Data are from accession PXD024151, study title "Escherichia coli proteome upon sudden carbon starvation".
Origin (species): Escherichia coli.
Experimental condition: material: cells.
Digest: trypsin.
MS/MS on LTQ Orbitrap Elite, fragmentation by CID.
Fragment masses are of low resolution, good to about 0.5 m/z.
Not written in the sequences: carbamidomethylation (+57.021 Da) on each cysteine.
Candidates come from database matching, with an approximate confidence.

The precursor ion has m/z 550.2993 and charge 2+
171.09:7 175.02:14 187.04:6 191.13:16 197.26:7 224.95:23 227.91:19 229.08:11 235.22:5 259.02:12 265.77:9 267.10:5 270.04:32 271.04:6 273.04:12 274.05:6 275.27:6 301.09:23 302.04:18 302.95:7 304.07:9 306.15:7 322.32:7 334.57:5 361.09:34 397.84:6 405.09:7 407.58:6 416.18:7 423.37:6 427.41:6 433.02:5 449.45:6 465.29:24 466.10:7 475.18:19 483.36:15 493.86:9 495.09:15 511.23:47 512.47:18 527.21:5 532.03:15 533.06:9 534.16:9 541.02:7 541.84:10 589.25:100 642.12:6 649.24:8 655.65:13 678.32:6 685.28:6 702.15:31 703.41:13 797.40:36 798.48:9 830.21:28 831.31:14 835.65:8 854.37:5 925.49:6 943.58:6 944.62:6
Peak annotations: 175.02 y1, 304.07 y2, 361.09 y3, 475.18 y4, 589.25 y5, 702.15 y6, 830.21 y7, 465.29 y8^2+, 171.09 b2, 270.04 b3, 511.23 b5, 925.49 b9, 685.28 y6-NH3, 831.31 y7 13C
Top hit: GLVQINNGER (0.99)
Mods: none
Molecular formula: C45H78N16O16
Calculated mass: 1098.5782 Da
Error: +5.3 ppm
Taxon: Escherichia coli
Neutral mass: 1098.584 Da
Residues the ladder does not order: G1-L2